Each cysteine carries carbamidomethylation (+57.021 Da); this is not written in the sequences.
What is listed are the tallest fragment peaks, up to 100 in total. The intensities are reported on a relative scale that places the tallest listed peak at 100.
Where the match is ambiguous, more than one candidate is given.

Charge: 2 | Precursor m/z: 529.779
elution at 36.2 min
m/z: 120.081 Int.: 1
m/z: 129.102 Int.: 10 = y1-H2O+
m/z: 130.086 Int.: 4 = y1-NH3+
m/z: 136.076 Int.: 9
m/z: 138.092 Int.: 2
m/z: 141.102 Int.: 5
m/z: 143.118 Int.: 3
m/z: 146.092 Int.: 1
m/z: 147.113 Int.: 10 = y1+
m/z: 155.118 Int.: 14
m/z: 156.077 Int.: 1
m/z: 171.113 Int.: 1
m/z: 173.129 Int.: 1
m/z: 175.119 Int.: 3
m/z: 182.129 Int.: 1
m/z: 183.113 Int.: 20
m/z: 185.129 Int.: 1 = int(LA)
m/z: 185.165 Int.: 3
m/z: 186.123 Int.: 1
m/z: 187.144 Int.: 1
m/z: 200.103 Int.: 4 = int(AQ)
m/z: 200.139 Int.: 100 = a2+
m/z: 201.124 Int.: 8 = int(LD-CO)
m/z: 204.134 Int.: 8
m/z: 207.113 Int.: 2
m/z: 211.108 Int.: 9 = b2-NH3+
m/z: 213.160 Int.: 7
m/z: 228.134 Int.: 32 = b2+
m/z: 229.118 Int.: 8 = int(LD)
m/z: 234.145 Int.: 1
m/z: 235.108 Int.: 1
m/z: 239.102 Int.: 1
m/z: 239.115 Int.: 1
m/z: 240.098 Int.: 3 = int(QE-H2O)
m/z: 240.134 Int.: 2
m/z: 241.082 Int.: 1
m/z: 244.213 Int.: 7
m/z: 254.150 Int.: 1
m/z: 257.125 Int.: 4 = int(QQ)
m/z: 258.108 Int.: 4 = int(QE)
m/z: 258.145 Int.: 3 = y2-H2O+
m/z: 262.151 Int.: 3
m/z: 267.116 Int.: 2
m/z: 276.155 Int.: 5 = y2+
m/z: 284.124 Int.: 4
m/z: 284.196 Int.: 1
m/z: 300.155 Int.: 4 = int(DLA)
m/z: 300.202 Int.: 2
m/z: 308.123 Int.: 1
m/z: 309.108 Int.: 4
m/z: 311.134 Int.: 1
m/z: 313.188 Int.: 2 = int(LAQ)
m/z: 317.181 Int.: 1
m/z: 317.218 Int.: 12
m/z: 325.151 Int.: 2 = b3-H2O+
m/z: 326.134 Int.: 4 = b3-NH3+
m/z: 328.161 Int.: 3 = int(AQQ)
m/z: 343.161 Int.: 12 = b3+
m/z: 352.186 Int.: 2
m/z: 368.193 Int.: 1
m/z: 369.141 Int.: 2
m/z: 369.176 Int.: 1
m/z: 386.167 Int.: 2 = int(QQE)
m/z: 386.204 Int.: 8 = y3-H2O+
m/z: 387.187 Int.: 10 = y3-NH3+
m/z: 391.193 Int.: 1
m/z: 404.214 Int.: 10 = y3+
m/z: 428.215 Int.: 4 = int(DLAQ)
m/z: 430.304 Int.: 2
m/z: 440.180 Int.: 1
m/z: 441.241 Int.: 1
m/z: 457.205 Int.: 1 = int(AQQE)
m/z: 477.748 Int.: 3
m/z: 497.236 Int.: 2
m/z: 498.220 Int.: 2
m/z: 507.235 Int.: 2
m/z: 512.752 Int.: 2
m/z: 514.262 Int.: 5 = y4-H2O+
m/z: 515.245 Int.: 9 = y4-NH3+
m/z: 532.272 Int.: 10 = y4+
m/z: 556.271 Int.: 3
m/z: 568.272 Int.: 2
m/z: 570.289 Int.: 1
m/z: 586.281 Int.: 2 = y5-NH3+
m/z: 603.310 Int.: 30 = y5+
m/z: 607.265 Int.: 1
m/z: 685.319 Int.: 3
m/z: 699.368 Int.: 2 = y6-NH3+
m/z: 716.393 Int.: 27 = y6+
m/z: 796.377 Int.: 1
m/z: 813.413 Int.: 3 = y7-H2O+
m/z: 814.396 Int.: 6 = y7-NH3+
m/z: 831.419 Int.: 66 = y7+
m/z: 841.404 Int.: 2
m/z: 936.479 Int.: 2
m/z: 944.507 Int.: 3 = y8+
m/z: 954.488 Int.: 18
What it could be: {"NLDLAQQEK": "very strong"}
Modifications: none
Chemical formula: C44H75N13O17
Monoisotopic mass: 1057.5404 Da
Explained intensity: 69%
Cleavages seen: 8 of 8
Taxon: Entamoeba histolytica

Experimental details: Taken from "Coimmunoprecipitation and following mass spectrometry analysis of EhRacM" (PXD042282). Sample: Entamoeba histolytica HM-1:IMSS. Conditions of this sample: strain: HM-1:IMSS; material: trophozoites; genotype: HA-EhRacM overexpression; treatment: DSP crosslinking; medium: BIS medium; extract: anti-HA co-immunoprecipitation eluate. enzyme=trypsin. The experiment used Orbitrap Fusion Lumos as its mass spectrometer.